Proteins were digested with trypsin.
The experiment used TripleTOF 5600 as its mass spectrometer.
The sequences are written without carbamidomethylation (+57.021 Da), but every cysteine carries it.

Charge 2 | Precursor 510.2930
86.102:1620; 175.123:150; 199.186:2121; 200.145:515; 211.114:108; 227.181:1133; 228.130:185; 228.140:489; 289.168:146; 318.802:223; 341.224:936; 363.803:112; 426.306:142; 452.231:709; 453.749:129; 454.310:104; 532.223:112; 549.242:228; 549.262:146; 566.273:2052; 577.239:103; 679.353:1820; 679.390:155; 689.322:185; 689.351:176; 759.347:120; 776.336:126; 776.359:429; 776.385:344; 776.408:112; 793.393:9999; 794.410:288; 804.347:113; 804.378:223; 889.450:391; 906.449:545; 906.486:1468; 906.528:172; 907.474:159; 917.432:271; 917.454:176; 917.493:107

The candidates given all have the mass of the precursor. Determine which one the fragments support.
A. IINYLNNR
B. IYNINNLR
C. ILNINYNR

The answer is C. The b and y ions that match come to 8 for A, 3 for B and 11 for C.

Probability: 99%
Labelled peaks: y6+ (793.393); a2+ (199.186); y4+ (566.273); y5+ (679.353); y7+ (906.486); b2+ (227.181); b3+ (341.224); y3+ (452.231); internal-LN-CO (200.145); internal-LN (228.140); y6-NH3+ (776.359); y7-NH3+ (889.450); y4-NH3+ (549.242); y7+ 13C (907.474); y1+ (175.123); y2+ (289.168); a4+ (426.306); y7++ (453.749); b4+ (454.310)